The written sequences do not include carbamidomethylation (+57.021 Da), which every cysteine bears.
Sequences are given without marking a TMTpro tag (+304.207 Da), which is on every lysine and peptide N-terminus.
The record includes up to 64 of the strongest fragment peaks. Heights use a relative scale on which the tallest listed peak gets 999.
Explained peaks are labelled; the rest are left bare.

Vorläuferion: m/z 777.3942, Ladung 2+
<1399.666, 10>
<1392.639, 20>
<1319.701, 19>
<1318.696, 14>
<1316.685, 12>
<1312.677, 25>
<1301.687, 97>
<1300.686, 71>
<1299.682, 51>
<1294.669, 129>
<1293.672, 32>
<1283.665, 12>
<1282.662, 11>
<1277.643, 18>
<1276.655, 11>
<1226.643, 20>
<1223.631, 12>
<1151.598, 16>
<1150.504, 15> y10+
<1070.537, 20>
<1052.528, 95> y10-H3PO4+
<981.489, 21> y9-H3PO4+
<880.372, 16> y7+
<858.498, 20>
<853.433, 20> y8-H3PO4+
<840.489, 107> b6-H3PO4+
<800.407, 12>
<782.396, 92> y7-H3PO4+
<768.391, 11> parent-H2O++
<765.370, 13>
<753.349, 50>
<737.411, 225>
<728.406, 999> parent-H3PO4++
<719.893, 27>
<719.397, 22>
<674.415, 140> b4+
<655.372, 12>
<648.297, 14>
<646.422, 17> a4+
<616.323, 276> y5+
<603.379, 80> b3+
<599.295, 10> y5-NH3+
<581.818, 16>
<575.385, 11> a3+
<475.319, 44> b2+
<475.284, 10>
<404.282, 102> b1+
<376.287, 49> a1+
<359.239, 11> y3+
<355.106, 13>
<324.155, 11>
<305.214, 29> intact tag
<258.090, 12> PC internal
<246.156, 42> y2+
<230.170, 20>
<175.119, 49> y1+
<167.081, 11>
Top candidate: VAQAPS(ph)PCIAR
Confidence: very high
Not ruled out: none found
Modifications: phosphorylation on S6 | Theoretical neutral mass: 1552.7758 Da | Precursor mass error: -1.2 ppm | Intensity explained: 68% | Bonds covered: 8 of 10 | Protein match: Isoform 2 of AF4/FMR2 family member 1 (AFF1, P51825-2)

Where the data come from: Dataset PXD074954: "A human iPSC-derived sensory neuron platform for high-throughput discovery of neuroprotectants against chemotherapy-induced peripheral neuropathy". The material is from Homo sapiens. The sample: run type: fraction series; extract: Fe-NTA phosphopeptide enrichment; fraction: 4. The protease used was trypsin. Instrument and fragmentation method: Orbitrap Ascend, HCD.